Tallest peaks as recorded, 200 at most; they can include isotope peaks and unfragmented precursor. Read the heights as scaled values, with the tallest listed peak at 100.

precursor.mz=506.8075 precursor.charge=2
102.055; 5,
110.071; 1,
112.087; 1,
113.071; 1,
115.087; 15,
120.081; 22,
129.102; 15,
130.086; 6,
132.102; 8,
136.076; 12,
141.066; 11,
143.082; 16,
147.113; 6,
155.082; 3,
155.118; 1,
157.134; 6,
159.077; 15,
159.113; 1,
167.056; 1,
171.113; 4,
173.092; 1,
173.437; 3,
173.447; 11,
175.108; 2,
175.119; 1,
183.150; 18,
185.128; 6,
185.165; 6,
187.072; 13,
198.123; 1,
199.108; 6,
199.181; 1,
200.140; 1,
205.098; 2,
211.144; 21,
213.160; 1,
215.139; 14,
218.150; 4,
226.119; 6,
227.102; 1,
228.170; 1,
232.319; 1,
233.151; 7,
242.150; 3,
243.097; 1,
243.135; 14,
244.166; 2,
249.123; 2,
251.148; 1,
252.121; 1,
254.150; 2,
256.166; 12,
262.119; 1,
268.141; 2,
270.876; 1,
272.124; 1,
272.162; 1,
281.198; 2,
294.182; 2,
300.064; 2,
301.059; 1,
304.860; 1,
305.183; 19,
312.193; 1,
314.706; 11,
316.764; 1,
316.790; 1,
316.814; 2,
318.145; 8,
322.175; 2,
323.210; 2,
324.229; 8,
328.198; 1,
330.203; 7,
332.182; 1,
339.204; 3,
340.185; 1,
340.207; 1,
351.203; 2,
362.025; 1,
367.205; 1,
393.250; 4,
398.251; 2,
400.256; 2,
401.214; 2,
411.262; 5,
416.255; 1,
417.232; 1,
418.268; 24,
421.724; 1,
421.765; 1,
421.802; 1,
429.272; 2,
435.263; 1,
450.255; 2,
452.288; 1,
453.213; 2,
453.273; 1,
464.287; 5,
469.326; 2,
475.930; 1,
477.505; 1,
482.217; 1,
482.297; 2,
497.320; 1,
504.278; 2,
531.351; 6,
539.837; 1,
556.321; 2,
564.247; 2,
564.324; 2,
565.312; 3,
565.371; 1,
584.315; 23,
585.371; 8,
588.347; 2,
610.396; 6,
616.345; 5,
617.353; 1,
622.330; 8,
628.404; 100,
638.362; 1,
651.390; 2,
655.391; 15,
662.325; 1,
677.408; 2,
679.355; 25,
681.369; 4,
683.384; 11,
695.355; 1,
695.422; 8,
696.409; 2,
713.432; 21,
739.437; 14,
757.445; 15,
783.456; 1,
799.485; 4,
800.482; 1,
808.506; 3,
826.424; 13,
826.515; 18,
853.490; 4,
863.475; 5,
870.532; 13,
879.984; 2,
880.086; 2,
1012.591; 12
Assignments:
* 102.055 = imm. E
* 115.087 = a(2)
* 129.102 = y(1)-H2O
* 130.086 = y(1)-NH3
* 143.082 = b(2)
* 147.113 = y(1)
* 200.140 = y(2)-H2O
* 218.150 = y(2)
* 228.170 = a(3)
* 254.150 = int LSA-H2O
* 256.166 = b(3)
* 272.162 = int LSA
* 305.183 = y(3)
* 314.706 = y(6)(2+)
* 322.175 = int LEP-H2O
* 324.229 = int PIL
* 340.185 = int LEP
* 400.256 = y(4)-H2O
* 411.262 = int PILS
* 418.268 = y(4)
* 453.273 = int LEPI
* 482.297 = int PILSA
* 531.351 = y(5)
* 610.396 = y(6)-H2O
* 628.404 = y(6)
* 739.437 = y(7)-H2O
* 757.445 = y(7)
* 870.532 = y(8)
Putative peptide: AALEPILSAK [99%]
Modifications: none; Chemical formula: C46H81N11O14; Monoisotopic mass: 1011.5964 Da; Precursor error: +3.9 ppm; Source protein: Disabled homolog 2-interacting protein (DAB2IP, Q5VWQ8); Residues: 361-370; Precursor neutral mass: 1011.600 Da; Order not fixed by the main ion series: none

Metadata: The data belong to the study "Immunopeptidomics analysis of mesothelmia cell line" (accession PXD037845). The sample was prepared from Homo sapiens. Prep note: protease digestion skipped. Mass spectrometer: Orbitrap Fusion.